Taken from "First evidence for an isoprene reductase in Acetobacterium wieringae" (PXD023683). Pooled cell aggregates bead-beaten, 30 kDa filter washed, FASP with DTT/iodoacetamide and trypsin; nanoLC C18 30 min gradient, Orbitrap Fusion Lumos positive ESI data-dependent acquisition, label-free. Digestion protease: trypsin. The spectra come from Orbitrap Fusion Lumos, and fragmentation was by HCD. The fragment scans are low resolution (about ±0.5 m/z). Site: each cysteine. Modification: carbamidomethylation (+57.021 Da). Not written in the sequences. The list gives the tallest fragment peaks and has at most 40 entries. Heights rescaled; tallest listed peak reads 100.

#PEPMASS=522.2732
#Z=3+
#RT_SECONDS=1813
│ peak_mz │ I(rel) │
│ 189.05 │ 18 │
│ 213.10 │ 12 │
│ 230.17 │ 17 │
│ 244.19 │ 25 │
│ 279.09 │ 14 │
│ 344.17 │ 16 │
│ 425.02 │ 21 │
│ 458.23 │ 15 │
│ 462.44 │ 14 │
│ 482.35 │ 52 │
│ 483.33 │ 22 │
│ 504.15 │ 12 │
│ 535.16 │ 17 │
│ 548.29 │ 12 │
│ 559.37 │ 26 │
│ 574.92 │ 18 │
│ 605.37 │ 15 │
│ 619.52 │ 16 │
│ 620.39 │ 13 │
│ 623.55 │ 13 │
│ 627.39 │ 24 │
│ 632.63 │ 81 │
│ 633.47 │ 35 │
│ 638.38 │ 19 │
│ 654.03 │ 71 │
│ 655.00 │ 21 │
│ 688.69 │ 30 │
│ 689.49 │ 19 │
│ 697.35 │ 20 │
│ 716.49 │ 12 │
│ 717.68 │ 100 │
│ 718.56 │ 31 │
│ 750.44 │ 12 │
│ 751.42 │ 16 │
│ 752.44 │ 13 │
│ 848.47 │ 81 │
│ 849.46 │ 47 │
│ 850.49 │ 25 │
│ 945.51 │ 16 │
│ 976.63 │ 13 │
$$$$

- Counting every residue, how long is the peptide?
  Residue count: 15.

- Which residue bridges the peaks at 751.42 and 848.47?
  The separation is 97.05, consistent with proline (P) at residue mass 97.05.

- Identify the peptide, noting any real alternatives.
  MGIDATKPLSGYSPK [99%]

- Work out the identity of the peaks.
  244.19: y2, 638.38: y6, 751.42: y7, 848.47: y8, 425.02: y8(2+), 976.63: y9, 574.92: y11(2+), 632.63: y12(2+), 717.68: y14(2+), 189.05: b2, 849.46: y8 M+1

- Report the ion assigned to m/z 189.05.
  The ion b2 gives the peak at m/z 189.05; it corresponds to the first 2 residues (MG), charge 1+.